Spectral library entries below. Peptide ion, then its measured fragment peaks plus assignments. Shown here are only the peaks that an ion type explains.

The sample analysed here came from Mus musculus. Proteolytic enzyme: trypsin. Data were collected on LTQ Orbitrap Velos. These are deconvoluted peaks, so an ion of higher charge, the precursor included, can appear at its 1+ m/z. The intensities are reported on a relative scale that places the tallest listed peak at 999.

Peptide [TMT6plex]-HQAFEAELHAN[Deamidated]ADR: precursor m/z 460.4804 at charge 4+
101.071   226 [immonium Q], 102.055   76 [immonium E], 110.072   801 [immonium H], 120.081   538 [immonium F], 175.119   250 [y1],
184.118   142 [b1(2+)], 201.087   79 [internal EA], 230.171   108 [intact tag], 249.124   104 [internal FE-28], 277.119   139 [internal FE],
339.236   73 [a1], 348.157   88 [internal AFE], 357.201   97 [b4(2+)], 361.184   440 [y3], 367.230   888 [b1],
425.198   74 [y11(3+)], 431.557   75 [b9(3+)], 448.725   87 [b6-17(2+)], 457.245   155 [b6(2+)], 463.721   61 [y8(2+)],
476.210   527 [y4], 495.289   922 [b2], 513.254   88 [b7-17(2+)], 547.247   999 [y5], 566.327   899 [b3],
684.308   778 [y6], 713.396   70 [b4], 797.393   294 [y7], 842.439   164 [b5], 997.469   425 [y9],
1042.515   195 [b7], 1108.508   123 [y10-18], 1126.515   289 [y10], 1273.587   457 [y11], 1344.624   100 [y12],
1838.910   369 [precursor]
How sure: very strong

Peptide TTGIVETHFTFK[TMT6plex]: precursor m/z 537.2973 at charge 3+
102.054   18 [immonium E], 110.071   387 [immonium H], 120.081   123 [immonium F], 141.066   51 [internal TG-18], 143.117   188 [internal GI-28],
159.076   103 [internal TG], 171.113   84 [internal GI], 175.107   905 [a2], 185.092   197 [b2-18], 201.123   31 [internal VE-28],
203.102   404 [b2], 211.119   42 [internal TH-28], 229.118   79 [internal VE], 230.170   116 [intact tag], 239.113   133 [internal TH],
242.113   334 [b3-18], 260.124   141 [b3], 270.181   104 [internal GIV], 272.159   66 [internal TGI], 285.135   81 [internal HF],
330.165   27 [internal VET], 345.212   80 [a4], 350.144   28 [internal ETH-18], 368.155   57 [internal ETH], 373.209   33 [b4],
376.275   305 [y1], 386.181   77 [internal THF], 399.223   36 [internal GIVE], 445.759   45 [y5-18(2+)], 454.268   27 [b5-18],
467.223   95 [internal VETH], 496.283   38 [y6-18(2+)], 496.778   19 [y6-17(2+)], 515.221   22 [internal ETHF], 523.343   504 [y2],
624.391   922 [y3], 753.446   24 [y4-18], 771.459   999 [y4], 908.518   567 [y5], 1009.566   379 [y6],
1120.598   84 [y7-18], 1138.607   299 [y7], 1219.665   63 [y8-18], 1237.677   421 [y8], 1350.761   85 [y9],
1389.771   88 [y10-18], 1407.781   604 [y10], 1490.814   25 [y11-18], 1508.831   96 [y11]
How sure: very strong